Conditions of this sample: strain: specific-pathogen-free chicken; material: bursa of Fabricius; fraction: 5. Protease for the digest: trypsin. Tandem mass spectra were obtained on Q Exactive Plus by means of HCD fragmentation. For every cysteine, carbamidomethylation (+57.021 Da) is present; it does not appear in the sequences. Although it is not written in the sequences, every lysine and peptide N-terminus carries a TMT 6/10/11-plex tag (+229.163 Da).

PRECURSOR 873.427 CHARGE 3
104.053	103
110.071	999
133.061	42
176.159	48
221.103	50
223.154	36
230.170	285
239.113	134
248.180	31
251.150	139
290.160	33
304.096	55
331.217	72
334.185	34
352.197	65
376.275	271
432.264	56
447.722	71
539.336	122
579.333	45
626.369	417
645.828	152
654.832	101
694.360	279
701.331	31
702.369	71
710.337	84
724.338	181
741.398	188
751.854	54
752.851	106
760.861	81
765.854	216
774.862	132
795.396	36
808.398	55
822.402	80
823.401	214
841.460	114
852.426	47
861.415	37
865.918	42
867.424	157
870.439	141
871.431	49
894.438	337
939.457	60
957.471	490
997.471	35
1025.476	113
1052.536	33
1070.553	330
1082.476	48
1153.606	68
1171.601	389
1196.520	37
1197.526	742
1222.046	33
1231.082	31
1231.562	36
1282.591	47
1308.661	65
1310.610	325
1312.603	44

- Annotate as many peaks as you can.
  376.275 = y1; 539.336 = y2; 626.369 = y3; 741.398 = y4; 870.439 = y5; 957.471 = y6; 1070.553 = y7; 1171.601 = y8; 1308.661 = y9; 654.832 = y9²⁺; 331.217 = b1; 432.264 = b2; 579.333 = b3; 694.360 = b4; 823.401 = b5; 894.438 = b6; 1025.476 = b7; 1197.526 = b9; 1310.610 = b10; 724.338 = b11²⁺; 774.862 = b12²⁺; 852.426 = y5-H2O; 1052.536 = y7-H2O; 645.828 = y9-H2O²⁺; 702.369 = y10-H2O²⁺; 765.854 = b12-H2O²⁺; 822.402 = b13-H2O²⁺; 865.918 = b14-H2O²⁺; 867.424 = p-H2O³⁺; 221.103 = int HT-H2O; 223.154 = int LH-CO; 239.113 = int HT; 251.150 = int LH; 304.096 = int MGD; 334.185 = int LHT-H2O; 352.197 = int LHT; 104.053 = Imm-M; 110.071 = Imm-H; 230.170 = whole tag

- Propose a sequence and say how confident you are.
  TTFDEAMGDLHTLSEDSYK (0.99)

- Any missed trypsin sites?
  No missed sites.

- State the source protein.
  Stratifin (SFN, A0A8V0YM11), residues 176 to 194.

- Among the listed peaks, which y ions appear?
  y1, y2, y3, y4, y5, y6, y7, y8 and y9.

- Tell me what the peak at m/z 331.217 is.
  m/z 331.217 is b1: the first residue (T), charge 1+.